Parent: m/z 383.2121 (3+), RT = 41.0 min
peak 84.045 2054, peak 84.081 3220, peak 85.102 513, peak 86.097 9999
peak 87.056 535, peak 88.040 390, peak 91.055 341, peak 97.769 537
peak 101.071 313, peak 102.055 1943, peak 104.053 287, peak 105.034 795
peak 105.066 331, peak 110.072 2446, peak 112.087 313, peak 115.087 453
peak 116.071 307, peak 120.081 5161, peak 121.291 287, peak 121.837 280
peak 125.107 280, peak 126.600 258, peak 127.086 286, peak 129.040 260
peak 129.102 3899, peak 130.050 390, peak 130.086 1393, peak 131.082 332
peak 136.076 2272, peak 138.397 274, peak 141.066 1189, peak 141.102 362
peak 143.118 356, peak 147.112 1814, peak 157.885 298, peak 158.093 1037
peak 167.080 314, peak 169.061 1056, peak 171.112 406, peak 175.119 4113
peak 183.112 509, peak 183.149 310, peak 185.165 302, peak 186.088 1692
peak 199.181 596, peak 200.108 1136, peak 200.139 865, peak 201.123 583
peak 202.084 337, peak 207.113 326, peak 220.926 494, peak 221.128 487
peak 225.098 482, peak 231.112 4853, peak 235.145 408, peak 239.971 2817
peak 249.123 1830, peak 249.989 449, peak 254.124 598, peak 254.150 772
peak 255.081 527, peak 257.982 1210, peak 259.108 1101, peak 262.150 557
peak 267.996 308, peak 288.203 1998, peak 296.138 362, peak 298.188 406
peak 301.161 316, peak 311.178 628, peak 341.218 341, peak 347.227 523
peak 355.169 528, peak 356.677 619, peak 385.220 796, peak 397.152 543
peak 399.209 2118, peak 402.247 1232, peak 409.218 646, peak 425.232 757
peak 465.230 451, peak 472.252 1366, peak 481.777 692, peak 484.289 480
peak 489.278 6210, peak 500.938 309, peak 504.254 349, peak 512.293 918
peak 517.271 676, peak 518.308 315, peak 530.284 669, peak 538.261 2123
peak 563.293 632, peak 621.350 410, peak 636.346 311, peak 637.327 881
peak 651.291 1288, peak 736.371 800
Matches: {"ANLLDHHSIK": 0.99}
Mods: none
Elemental formula: C50H82N16O15
Monoisotopic mass: 1146.6146 Da
Mass error: -0.1 ppm
Explained intensity: 31%
Backbone bonds with an ion: 7 of 9
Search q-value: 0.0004
Precursor neutral mass: 1146.614 Da
What each peak is: {"imm K-NH3": 84.081, "imm L/I": 86.097, "imm N": 87.056, "imm D": 88.040, "imm H": 110.072, "y1-H2O": 129.102, "y1-NH3": 130.086, "y1": 147.112, "a2": 158.093, "b2-NH3": 169.061, "b2": 186.088, "y5++": 311.178, "int(NLL)": 341.218, "y3": 347.227, "y7++": 425.232, "y8++": 481.777, "y4": 484.289, "y9-NH3++": 530.284, "y5": 621.350, "y6": 736.371}

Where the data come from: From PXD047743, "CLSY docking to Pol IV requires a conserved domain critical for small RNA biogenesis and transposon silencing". The specimen is from Arabidopsis thaliana. Enzyme: trypsin. Mass spectrometer used: Q Exactive.